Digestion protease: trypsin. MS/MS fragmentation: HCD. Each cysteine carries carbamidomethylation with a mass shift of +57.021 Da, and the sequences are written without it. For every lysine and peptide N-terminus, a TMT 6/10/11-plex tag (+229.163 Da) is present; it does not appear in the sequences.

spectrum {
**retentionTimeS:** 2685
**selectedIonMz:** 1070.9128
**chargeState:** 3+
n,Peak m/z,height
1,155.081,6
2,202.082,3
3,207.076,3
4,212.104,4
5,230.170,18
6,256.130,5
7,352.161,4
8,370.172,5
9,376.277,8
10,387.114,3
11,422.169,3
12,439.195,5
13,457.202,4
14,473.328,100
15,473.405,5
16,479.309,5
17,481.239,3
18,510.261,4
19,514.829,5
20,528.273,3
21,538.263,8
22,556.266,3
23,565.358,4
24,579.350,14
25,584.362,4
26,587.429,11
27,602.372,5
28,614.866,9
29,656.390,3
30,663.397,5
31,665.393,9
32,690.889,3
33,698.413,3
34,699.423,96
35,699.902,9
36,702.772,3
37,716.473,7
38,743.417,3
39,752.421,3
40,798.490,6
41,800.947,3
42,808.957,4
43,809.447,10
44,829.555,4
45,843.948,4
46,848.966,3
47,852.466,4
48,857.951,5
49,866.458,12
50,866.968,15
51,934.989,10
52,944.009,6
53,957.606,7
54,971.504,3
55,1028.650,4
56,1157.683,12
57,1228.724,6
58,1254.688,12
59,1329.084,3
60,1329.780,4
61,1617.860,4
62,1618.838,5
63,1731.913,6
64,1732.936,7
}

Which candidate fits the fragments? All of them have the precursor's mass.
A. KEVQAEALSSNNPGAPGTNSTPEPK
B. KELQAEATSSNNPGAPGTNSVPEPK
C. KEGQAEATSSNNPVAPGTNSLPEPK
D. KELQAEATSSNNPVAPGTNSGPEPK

B, sequence KELQAEATSSNNPGAPGTNSVPEPK.

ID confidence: high
Peak assignments: 155.081 PG internal, 202.082 SN internal, 212.104 NP internal, 230.170 tag ion, 256.130 PGT internal, 370.172 PGTN internal, 376.277 y1, 457.202 PGTNS internal, 473.328 y2, 479.309 b4++, 481.239 PGAPGT internal, 514.829 b5++, 579.350 b6++, 584.362 y3-H2O, 587.429 b1, 602.372 y3, 614.866 b7++, 656.390 b8-H2O++, 665.393 b8++, 699.423 y4, 699.902 b9-H2O++, 716.473 b2, 743.417 b10-H2O++, 752.421 b10++, 798.490 y5, 809.447 b11++, 829.555 b3, 857.951 b12-NH3++, 866.458 b12++, 934.989 b14-NH3++, 957.606 b4, 1028.650 b5, 1157.683 b6, 1228.724 b7, 1254.688 y10, 1329.780 b8, 1617.860 b11, 1731.913 b12